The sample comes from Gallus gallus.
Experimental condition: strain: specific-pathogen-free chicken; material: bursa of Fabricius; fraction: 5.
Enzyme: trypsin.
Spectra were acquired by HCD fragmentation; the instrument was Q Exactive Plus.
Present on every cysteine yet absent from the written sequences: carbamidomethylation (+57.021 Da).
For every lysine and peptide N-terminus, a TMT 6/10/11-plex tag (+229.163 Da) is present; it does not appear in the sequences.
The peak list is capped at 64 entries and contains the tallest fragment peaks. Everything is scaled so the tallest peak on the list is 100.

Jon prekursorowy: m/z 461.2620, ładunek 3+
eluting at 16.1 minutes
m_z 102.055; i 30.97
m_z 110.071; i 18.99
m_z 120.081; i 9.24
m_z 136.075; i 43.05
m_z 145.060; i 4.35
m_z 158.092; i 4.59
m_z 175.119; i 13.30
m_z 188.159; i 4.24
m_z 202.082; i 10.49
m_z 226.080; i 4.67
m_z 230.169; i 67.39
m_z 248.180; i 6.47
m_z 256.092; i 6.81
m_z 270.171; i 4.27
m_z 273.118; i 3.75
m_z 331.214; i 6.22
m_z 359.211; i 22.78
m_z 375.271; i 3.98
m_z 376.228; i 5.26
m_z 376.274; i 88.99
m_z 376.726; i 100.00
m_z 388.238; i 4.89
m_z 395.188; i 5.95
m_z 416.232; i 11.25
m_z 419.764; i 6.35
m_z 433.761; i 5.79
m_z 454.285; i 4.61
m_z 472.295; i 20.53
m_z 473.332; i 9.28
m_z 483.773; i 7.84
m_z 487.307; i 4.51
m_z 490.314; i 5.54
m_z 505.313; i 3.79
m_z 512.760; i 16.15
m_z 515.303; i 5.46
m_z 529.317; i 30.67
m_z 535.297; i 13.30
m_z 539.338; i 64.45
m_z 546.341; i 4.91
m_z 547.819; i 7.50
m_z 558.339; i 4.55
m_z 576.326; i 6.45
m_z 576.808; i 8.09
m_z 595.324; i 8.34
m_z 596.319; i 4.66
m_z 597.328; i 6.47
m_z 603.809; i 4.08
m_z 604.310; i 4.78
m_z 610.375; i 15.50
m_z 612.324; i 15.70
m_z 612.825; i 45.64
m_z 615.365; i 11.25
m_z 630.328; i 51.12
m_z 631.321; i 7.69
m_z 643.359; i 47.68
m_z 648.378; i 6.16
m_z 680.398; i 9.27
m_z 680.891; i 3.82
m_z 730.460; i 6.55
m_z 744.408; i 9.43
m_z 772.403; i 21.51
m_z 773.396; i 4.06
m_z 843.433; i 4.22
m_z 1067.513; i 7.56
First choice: ELGNEAYK (prob. 99%)
Modifications: only the fixed ones
Formula: C56[13C]8H102N12[15N]2O19
Monoisotopic mass: 1380.7655 Da
Intensity explained: 49%
Bond coverage: 7 of 7
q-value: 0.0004
Taxon: Gallus gallus
Precursor neutral mass: 1380.764 Da
Stretches of unproven order: none
Peak identities: imm E 102.055 | imm Y 136.075 | intact tag 230.169 | y2^2 270.171 | a1 331.214 | b1 359.211 | y1 376.274 | b2-H2O 454.285 | b2 472.295 | b3 529.317 | y2 539.338 | y3 610.375 | a4 615.365 | b4 643.359 | a5 744.408 | b5 772.403 | b6 843.433